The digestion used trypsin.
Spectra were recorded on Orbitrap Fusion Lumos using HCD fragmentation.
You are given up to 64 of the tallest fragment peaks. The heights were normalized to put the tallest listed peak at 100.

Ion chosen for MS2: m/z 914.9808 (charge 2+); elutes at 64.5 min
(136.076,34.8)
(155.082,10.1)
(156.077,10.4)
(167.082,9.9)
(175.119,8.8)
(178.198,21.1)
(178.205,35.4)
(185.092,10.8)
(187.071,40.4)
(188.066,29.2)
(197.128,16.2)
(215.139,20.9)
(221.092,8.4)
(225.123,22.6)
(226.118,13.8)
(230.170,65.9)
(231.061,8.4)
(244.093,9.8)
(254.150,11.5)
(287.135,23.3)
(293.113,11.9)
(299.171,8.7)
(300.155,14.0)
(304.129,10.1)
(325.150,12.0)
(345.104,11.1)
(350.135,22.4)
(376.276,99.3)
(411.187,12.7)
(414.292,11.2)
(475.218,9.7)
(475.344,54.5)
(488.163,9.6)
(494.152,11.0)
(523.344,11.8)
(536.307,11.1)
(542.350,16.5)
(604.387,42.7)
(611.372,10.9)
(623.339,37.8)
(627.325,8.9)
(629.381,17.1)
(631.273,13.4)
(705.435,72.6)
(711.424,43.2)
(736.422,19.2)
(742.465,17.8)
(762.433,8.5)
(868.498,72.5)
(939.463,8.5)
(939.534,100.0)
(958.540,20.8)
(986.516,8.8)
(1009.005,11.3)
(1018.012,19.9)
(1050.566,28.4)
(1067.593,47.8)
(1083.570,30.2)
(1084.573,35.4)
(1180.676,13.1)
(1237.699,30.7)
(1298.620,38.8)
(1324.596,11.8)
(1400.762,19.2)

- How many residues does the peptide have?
  Length: 14 residues.

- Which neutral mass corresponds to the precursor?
  Result 1827.947 Da; calc: (m/z − 1.00728) × 2.

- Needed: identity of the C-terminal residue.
  K, lysine.

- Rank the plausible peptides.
  ELGEYGLQAYTEVK[+229.1629] (0.99)

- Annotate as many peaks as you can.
  imm. Y: 136.076
int GE: 187.071
a2: 215.139
int YG: 221.092
b2-H2O: 225.123
tag ion: 230.170
int EY: 293.113
int GLQ: 299.171
b3: 300.155
int GEY: 350.135
y1: 376.276
b4-H2O: 411.187
y2: 475.344
y3: 604.387
b6-H2O: 631.273
y4: 705.435
y5: 868.498
y6: 939.534
y7-NH3: 1050.566
y7: 1067.593
y8: 1180.676
y9: 1237.699
y10: 1400.762

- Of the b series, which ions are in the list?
  b3.

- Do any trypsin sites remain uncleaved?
  The peptide contains none.

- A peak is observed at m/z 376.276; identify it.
  At m/z 376.276: y1, corresponding to the last residue (K), charge 1+.

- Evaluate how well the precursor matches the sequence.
  Taking 914.9801 as the calculated m/z, the error equals +0.7 ppm.